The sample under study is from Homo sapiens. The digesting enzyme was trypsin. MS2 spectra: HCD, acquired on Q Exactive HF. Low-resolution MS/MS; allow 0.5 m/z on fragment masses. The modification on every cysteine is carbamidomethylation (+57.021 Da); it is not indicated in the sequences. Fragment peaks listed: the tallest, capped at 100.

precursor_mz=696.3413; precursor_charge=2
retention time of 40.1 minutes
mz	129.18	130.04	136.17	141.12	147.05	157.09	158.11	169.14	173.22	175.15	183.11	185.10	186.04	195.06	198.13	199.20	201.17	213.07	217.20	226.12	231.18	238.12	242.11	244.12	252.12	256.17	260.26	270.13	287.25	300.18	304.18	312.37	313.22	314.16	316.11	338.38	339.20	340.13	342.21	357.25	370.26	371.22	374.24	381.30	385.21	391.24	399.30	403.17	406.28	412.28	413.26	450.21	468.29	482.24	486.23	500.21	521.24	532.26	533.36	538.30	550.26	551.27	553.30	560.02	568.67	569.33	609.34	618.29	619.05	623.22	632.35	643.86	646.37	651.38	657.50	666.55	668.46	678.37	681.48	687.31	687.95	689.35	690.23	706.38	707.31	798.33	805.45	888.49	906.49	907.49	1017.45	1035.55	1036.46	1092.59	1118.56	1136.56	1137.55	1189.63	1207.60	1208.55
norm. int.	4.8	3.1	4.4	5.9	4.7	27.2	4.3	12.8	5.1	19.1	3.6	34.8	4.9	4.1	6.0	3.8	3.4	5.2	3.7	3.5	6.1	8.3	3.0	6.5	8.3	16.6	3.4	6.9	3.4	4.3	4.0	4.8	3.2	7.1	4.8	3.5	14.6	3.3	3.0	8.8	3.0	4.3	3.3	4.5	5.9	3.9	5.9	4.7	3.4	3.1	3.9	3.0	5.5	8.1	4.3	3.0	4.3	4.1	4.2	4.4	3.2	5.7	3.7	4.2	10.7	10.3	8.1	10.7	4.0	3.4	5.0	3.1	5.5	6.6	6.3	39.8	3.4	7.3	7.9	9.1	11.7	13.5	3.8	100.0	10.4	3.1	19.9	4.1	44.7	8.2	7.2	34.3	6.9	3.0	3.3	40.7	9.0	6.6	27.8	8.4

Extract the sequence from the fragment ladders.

The precursor is at m/z 696.3413, its charge is 2+, and its neutral mass is 1390.668 Da.

The y ladder begins at 19.018 (water plus a proton) and is read from the C-terminus:
y1 175.15: +156.13 = R
y2 304.18: +129.03 = E
y3 391.24: +87.06 = S
y4 538.30: +147.06 = F
y5 609.34: +71.04 = A
y6 706.38: +97.04 = P
y7 805.45: +99.07 = V
y8 906.49: +101.04 = T
y9 1035.55: +129.06 = E
y10 1136.56: +101.01 = T
y11 1207.60: +71.04 = A
From the last y ion up to MH+: 184.08 = a gap that fits A + L/I, or P + S (order open)

b series, N-terminal residue first, counted from a proton (1.007):
b2 185.10: +184.09 = a gap that fits A + L/I, or P + S (order open)
b3 256.17: +71.07 = A
b4 357.25: +101.08 = T
b5 486.23: +128.98 = E

Sequence with mass gaps: [184.09 Da]ATETVPAFSER.

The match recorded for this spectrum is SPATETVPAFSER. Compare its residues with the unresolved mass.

The gap of 184.09 is SP, calculated 184.085.
Whole peptide: calculated 1390.673 Da, measured 1390.668.

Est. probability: 99%
Assigned peaks: 706.38 y(6) | 906.49 y(8) | 1136.56 y(10) | 185.10 b(2) | 1035.55 y(9) | 1207.60 y(11) | 157.09 a(2) or y(1)-H2O | 805.45 y(7) | 175.15 y(1) | 256.17 b(3) | 339.20 b(4)-H2O | 689.35 y(6)-NH3 | 568.67 y(10)^2 | 707.31 y(6)+i | 569.33 b(6)-H2O | 687.31 precursor-H2O^2 | 1137.55 y(10)+i | 357.25 b(4) | 1208.55 y(11)+i | 238.12 b(3)-H2O | 907.49 y(8)+i | 609.34 y(5) | 1017.45 y(9)-H2O | 1036.46 y(9)+i | 468.29 b(5)-H2O | 538.30 y(4) | 486.23 b(5) | 521.24 y(4)-NH3 | 888.49 y(8)-H2O | 304.18 y(2) | 391.24 y(3) | 690.23 y(6)-NH3+i | 287.25 y(2)-NH3 | 1118.56 y(10)-H2O | 374.24 y(3)-NH3